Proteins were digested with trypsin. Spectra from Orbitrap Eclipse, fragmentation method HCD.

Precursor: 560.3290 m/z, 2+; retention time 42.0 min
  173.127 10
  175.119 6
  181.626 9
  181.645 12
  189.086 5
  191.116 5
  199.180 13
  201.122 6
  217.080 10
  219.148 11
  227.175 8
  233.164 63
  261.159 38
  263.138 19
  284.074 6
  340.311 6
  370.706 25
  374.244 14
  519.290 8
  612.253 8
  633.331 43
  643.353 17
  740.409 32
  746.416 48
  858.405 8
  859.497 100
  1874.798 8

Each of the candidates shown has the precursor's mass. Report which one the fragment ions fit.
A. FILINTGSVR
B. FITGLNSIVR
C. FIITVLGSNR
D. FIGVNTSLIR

Answer: A
The number of matched b and y ions is 7 for A, 3 for B, 5 for C and 3 for D.

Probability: 0.99
Fragment annotation: y1 (175.12) | internal IL-CO (199.18) | internal IL (227.18) | a2 (233.16) | b2 (261.16) | b3 (374.24) | y5 (519.29) | y6 (633.33) | y7 (746.42) | y8 (859.50)